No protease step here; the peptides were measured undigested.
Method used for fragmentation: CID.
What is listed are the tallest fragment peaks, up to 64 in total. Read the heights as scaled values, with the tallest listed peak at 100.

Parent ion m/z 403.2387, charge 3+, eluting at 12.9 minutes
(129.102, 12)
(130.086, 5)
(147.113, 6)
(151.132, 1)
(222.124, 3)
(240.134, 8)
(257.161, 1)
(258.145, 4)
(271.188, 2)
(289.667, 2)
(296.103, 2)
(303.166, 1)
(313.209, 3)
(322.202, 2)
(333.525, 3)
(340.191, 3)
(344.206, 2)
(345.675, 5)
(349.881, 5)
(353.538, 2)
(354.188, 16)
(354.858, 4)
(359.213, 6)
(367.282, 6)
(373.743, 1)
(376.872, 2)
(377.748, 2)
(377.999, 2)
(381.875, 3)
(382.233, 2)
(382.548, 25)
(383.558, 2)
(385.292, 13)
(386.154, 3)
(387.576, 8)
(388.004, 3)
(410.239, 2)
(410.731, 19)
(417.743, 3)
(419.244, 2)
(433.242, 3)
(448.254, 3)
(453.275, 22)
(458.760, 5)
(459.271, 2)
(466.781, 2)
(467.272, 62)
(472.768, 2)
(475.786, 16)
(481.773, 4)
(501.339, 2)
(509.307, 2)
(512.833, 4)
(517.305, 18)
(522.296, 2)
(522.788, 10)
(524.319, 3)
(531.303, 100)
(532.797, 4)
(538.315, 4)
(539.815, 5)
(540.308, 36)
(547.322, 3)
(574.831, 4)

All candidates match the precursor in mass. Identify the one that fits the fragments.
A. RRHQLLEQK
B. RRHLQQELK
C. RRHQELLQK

C, which is RRHQELLQK.

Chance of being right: 99%
Marked peaks: 147.113 is y1, 501.339 is y4, 448.254 is y7++, 313.209 is b2, 289.667 is b4++, 354.188 is b5++, 410.731 is b6++, 467.272 is b7++, 531.303 is b8++, 129.102 is y1-H2O, 130.086 is y1-NH3, 257.161 is y2-H2O, 258.145 is y2-NH3, 433.242 is b3-NH3, 345.675 is b5-NH3++, 458.760 is b7-NH3++, 522.296 is b8-H2O++, 522.788 is b8-NH3++